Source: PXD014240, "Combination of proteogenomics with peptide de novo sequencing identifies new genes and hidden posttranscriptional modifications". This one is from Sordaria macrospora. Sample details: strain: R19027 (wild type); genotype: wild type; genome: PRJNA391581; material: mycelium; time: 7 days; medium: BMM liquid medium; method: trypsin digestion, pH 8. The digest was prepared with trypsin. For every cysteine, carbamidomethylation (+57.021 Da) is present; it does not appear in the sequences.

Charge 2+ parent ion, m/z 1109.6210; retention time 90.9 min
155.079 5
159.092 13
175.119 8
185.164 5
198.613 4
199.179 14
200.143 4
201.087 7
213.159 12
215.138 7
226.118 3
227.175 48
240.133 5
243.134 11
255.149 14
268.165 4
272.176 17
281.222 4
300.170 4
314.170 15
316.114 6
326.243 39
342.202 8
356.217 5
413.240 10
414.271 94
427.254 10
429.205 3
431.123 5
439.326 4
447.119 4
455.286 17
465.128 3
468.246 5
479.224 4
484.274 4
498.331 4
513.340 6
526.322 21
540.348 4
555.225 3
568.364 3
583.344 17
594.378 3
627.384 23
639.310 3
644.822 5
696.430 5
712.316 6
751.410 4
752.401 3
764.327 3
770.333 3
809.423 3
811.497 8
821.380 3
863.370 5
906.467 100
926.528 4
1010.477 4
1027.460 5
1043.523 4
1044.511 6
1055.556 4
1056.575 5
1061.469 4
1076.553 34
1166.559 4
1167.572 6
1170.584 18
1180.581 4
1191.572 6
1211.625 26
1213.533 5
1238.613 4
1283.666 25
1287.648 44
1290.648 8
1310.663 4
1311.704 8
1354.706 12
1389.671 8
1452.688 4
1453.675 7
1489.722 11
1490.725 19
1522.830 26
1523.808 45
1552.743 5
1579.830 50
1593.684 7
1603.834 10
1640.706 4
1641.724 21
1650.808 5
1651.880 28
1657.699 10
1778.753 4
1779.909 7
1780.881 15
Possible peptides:
1. ILVIEAGPAALDEDAINVPGLK, near certain
Elemental formula: C100H168N24O32 | Mass error: +0.8 ppm | Intensity explained: 39% | Bond coverage: 15 of 21 | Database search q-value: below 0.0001 | Taxon: Sordaria macrospora | Observed mass: 2217.227 Da | Order not shown by the fragments: P8-A9, A15-I16, P19-K22
Interpreted peaks: 414.271 y4, 513.340 y5, 627.384 y6, 811.497 y8, 926.528 y9, 1055.556 y10, 1170.584 y11, 1283.666 y12, 1354.706 y13, 1522.830 y15, 1579.830 y16, 1779.909 y18, 227.175 b2, 326.243 b3, 439.326 b4, 568.364 b5, 696.430 b7, 199.179 a2, 226.118 internal AGP, 240.133 internal PAA, 268.165 internal PGL, 314.170 internal IEA, 316.114 internal EDA, 342.202 internal VIE, 413.240 internal VIEA, 455.286 internal LVIE, 468.246 internal PAALD